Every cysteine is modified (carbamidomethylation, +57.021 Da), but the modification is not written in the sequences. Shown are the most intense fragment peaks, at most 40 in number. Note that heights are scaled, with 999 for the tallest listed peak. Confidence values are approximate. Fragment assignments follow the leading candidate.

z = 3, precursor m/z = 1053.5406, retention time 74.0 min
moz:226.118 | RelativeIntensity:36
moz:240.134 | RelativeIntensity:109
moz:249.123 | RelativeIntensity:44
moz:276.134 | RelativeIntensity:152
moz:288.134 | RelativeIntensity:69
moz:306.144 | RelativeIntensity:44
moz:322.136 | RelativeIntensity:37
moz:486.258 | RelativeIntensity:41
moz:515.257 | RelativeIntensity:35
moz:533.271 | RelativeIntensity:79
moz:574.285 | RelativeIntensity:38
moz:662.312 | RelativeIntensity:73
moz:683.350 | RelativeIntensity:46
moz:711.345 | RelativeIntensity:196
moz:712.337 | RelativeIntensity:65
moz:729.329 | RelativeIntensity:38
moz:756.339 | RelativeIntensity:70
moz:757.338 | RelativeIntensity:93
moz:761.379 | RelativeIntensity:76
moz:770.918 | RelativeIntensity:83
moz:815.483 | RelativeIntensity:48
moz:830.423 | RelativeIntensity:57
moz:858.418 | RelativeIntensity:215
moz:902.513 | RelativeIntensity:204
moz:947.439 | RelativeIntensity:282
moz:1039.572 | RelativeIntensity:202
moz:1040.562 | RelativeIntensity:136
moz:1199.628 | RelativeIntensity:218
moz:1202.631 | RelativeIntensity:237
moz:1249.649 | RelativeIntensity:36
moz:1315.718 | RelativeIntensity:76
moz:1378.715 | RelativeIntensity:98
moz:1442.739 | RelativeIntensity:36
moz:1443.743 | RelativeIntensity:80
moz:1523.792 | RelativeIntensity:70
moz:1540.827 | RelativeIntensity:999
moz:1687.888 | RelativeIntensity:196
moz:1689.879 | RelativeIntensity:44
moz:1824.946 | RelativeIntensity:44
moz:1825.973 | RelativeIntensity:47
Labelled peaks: 226.118 -> PQ internal | 276.134 -> b(2) | 486.258 -> KEEV internal | 515.257 -> b(4)-H2O | 533.271 -> b(4) | 574.285 -> PSLFE internal | 662.312 -> b(5) | 711.345 -> PSLFEH internal | 761.379 -> b(6) | 770.918 -> y(13)^2 | 815.483 -> y(7) | 858.418 -> b(14)^2 | 902.513 -> y(8) | 1039.572 -> y(9) | 1199.628 -> y(20)^2 | 1202.631 -> y(10) | 1315.718 -> y(11) | 1443.743 -> y(12) | 1523.792 -> y(13)-NH3 | 1540.827 -> y(13) | 1687.888 -> y(14) | 1824.946 -> y(15)
First choice: FQKEEVPSLFEHFPQIYHSALSQQLR [near certain]
Molecular formula: C146H216N38O41; Calculated mass: 3157.5985 Da; Bond coverage: 13 of 25; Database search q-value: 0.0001; Protein match: Two pore calcium channel protein 1 (TPC1, Q94KI8); Location: 399-424; Species: Arabidopsis thaliana

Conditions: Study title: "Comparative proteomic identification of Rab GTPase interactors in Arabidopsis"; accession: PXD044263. organism=Arabidopsis thaliana. Sample details: strain: Col-0; material: roots; treatment: naphthyl acetic acid; dose: 5 µM; time: 3 days after treatment (17 days growth); medium: 0.3x Murashige and Skoog, 1% sucrose, liquid; extract: anti-GFP co-immunoprecipitation of crosslinked microsomes. Enzyme: trypsin. Measured on Q Exactive.